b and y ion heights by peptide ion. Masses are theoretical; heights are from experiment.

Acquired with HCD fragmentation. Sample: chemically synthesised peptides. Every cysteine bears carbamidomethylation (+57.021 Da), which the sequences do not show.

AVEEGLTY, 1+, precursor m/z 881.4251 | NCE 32
171.1128 100 b2
182.0812 12 y1
283.1288 85 y2
300.1554 96 b3
429.1980 42 b4
486.2195 77 b5
599.3035 26 b6
700.3512 16 b7

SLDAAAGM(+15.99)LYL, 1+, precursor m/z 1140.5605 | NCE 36
132.1019 1 y1
201.1234 38 b2
295.1652 20 y2
316.1503 100 b3
387.1874 45 b4
408.2493 2 y3
458.2245 31 b5
529.2617 11 b6
586.2831 34 b7
733.3185 7 b8

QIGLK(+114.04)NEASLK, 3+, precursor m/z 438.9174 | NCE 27
147.1128 51 y1
242.1499 11 b2
260.1969 24 y2
299.1714 5 b3
347.2289 47 y3
418.2660 89 y4
452.2484 31 y7^2+
508.7904 17 y8^2+
537.3011 32 y9^2+
547.3086 59 y5
593.8431 8 y10^2+
661.3515 100 y6
903.4894 14 y7

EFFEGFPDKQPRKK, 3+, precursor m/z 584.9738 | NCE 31
147.1128 12 y1
264.6844 1 y4^2+
275.2078 3 y2
277.1183 38 b2
392.7612 14 y6^2+
424.1867 3 b3
450.2747 2 y7^2+
498.8011 69 y8^2+
528.3616 17 y4
572.3353 15 y9^2+
600.8460 100 y10^2+
665.3673 78 y11^2+
738.9016 86 y12^2+
784.5152 8 y6
803.9042 3 b13^2+
812.4357 7 y13^2+
899.5421 3 y7
996.5949 15 y8

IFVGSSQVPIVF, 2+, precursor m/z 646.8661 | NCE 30
166.0863 67 y1
261.1598 44 b2
265.1547 73 y2
475.2915 51 y4
719.3723 43 b7
818.4407 100 b8
915.4935 17 b9
1028.5775 35 b10

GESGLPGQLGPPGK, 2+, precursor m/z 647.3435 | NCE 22
187.0713 4 b2
274.1034 4 b3
301.1870 1 y3
331.1248 3 b4
425.7427 16 y9^2+
444.2089 33 b5
455.2613 5 y5
482.2847 2 y10^2+
510.7955 1 y11^2+
541.2617 1 b6
554.3115 7 y12^2+
568.3453 2 y6
726.3417 1 b8
753.4254 3 y8
839.4258 3 b9
850.4781 100 y9
896.4472 4 b10
963.5622 2 y10
1020.5837 3 y11
1107.6157 3 y12

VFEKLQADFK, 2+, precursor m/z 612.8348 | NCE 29
147.1128 25 y1
247.1441 2 b2
294.1812 100 y2
376.1867 4 b3
409.2082 10 y3
480.2453 15 y4
504.2816 8 b4
608.3038 17 y5
617.3657 12 b5
721.3879 32 y6
745.4243 7 b6
816.4614 5 b7
931.4883 67 b8
1078.5568 9 b9

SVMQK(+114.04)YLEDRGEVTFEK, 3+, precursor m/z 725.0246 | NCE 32
147.1128 43 y1
187.1077 61 b2
276.1554 25 y2
318.1482 8 b3
423.2238 26 y3
446.2068 4 b4
483.2562 12 y8^2+
524.2715 28 y4
540.7697 23 y9^2+
605.2910 23 y10^2+
623.3399 11 y5
661.8329 25 y11^2+
743.3646 79 y12^2+
809.4039 8 y7
864.4336 89 y13^2+
928.4629 46 y14^2+
965.5051 20 y8
993.9831 100 y15^2+
1080.5320 9 y9
1209.5746 9 y10
1322.6587 10 y11
1485.7220 12 y12

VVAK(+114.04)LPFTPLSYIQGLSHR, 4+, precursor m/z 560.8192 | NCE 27
175.1190 4 y1
199.1441 31 b2
270.1812 6 b3
285.1613 2 y5^2+
312.1779 5 y2
349.1906 2 y6^2+
399.2099 16 y3
405.7327 4 y7^2+
424.2349 22 y11^3+
435.2658 2 b7^2+
457.9175 2 y12^3+
485.7896 3 b8^2+
487.2643 4 y8^2+
512.2939 5 y4
530.7803 14 y9^2+
534.3160 1 b9^2+
539.2912 6 y14^3+
569.3154 33 y5
587.3224 9 y10^2+
625.4032 11 b5
635.8488 100 y11^2+
657.6985 6 y16^3+
681.3776 23 y17^3+
686.3726 25 y12^2+
697.3740 25 y6
714.4004 3 y18^3+
759.9068 6 y13^2+
808.4332 65 y14^2+
810.4581 21 y7
864.9752 29 y15^2+
869.5244 5 b7
970.5720 8 b8
973.5214 8 y8
1060.5535 11 y9
1173.6375 2 y10
1270.6902 6 y11